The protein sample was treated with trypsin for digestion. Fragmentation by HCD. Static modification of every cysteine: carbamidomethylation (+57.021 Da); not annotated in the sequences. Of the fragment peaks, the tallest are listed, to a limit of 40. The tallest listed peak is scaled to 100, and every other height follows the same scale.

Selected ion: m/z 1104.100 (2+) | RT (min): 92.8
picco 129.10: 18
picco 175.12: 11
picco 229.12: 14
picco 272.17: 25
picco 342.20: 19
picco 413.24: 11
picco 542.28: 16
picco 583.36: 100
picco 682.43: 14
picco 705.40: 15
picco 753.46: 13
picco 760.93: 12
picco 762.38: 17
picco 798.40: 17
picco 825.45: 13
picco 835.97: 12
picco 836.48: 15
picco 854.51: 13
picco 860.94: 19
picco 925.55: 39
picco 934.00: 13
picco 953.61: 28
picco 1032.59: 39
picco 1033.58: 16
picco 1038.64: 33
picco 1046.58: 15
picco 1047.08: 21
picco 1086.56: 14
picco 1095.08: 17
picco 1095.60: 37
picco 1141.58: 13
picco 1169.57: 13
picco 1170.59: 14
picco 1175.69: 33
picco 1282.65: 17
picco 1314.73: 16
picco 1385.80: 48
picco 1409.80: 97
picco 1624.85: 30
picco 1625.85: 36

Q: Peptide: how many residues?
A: Peptide length = 20 residues.

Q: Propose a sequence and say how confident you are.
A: DLLAEQQPHHLATAVPLTPR (99%)

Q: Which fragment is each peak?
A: {"y1": 175.12, "y2": 272.17, "y5": 583.36, "y6": 682.43, "y7": 753.46, "y8": 854.51, "y9": 925.55, "y10": 1038.64, "y11": 1175.69, "y13": 1409.80, "y13++": 705.40, "b2": 229.12, "b3": 342.20, "b4": 413.24, "b5": 542.28, "b7": 798.40, "b10": 1169.57, "b11": 1282.65, "b15": 1624.85, "y14-NH3++": 760.93, "a10": 1141.58, "p-NH3++": 1095.60, "b10 M+1": 1170.59, "b15 M+1": 1625.85}

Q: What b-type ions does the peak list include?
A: b2, b3, b4, b5, b7, b10, b11 and b15.

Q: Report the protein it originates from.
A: Endonuclease/exonuclease/phosphatase family domain-containing protein 1 (EEPD1, Q7L9B9), residues 117 to 136.